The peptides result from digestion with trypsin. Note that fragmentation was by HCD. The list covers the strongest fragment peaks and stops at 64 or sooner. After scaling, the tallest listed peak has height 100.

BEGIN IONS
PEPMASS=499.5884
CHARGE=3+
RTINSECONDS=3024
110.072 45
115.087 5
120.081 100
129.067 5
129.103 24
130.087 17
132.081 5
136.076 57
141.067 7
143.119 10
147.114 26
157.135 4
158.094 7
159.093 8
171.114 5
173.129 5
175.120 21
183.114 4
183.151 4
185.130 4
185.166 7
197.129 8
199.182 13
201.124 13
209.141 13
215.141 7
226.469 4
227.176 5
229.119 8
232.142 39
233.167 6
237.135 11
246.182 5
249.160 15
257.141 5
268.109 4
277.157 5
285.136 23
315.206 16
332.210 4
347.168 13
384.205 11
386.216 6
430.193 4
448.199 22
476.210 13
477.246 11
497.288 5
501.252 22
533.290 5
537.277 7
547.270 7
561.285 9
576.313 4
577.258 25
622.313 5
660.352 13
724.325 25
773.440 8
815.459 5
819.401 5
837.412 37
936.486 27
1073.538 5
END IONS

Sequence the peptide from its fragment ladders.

The precursor, m/z 499.5884 with charge state 3+, has neutral mass 1495.743 Da.

Beginning at water plus a proton (19.018), read the y ions from the C-terminus:
y1 175.120: +156.102 = R
y2 232.142: +57.022 = G
y3 347.168: +115.026 = D
y4 476.210: +129.042 = E
y5 577.258: +101.048 = T
y6 724.325: +147.067 = F
y7 837.412: +113.087 = L/I
y8 936.486: +99.074 = V
y9 1073.538: +137.052 = H
Subtracting the last y ion from MH+: 423.21 = an unassigned stretch

b series, read from the N-terminus, beginning at a proton (1.007):
b2 277.157: +276.150 = a gap, perhaps L/I + Y
b4 561.285: +284.128 = a gap, perhaps F + H
b5 660.352: +99.067 = V
b6 773.440: +113.088 = L/I

b 277.157 plus y 1073.538 differs from the neutral mass plus two protons by 147.06 = F

Combined: [276.150]FHVLFTEDGR. These steps give only the mass of each gap. Any L could be I.

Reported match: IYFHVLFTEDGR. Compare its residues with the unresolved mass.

276.150: IY, 276.147 by calculation
The peptide's calculated mass is 1495.746 Da.

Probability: 0.99
Annotated peaks:
175.12 → y1
232.14 → y2
347.17 → y3
476.21 → y4
577.26 → y5
724.33 → y6
837.41 → y7
936.49 → y8
1073.54 → y9
537.28 → y9^2
277.16 → b2
561.29 → b4
660.35 → b5
773.44 → b6
158.09 → y1-NH3
819.40 → y7-H2O
249.16 → a2
533.29 → a4
209.14 → int HV-CO
237.14 → int HV
257.14 → int FH-CO
285.14 → int FH
384.21 → int FHV
448.20 → int YFH
497.29 → int FHVL
547.27 → int YFHV
110.07 → imm(H)
120.08 → imm(F)
136.08 → imm(Y)